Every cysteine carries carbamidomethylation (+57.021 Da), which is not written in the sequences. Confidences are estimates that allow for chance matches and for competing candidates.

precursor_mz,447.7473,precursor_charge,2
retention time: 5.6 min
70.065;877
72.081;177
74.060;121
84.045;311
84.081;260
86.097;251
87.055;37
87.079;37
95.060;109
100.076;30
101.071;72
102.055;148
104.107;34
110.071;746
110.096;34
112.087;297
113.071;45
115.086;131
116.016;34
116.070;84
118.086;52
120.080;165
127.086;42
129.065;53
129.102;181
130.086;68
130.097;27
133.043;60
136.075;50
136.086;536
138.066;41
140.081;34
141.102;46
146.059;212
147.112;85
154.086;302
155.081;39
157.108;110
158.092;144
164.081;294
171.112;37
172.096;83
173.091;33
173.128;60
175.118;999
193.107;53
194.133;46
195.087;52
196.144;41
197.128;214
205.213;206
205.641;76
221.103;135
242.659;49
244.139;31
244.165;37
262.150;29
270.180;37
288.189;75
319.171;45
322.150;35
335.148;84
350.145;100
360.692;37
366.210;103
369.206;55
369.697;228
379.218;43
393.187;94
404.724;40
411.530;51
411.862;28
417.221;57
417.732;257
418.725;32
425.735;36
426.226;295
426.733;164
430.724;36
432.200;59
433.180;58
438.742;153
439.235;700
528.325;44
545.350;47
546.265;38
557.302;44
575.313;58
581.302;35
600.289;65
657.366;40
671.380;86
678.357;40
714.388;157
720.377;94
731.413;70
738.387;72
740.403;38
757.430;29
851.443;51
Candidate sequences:
1. [Delta:H(2)C(2)]-HGETLRR, probability 75%
2. something else, probability 25%
Matched peaks: 74.060 is Imm-T, 84.045 is Imm-E-H2O, 86.097 is Imm-L/I, 102.055 is Imm-E, 110.071 is Imm-H, 112.087 is Imm-R-NH3, 136.086 is a1, 157.108 is y1-H2O, 158.092 is y1-NH3, 164.081 is b1, 175.118 is y1, 193.107 is a2, 221.103 is b2, 322.150 is a3, 350.145 is b3, 360.692 is b6++, 366.210 is y6++, 433.180 is b4-H2O, 438.742 is p-H2O++, 439.235 is p-NH3++, 528.325 is y4-NH3, 545.350 is y4, 546.265 is b5-H2O, 657.366 is y5-NH3, 714.388 is y6-NH3, 720.377 is b6, 731.413 is y6

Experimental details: Sample organism: Mus musculus. Recorded for this sample: genotype: wild type; treatment: anti-MCCA antibody pull-down. enzyme=trypsin. The instrument in this experiment was Q Exactive; ions were fragmented by HCD.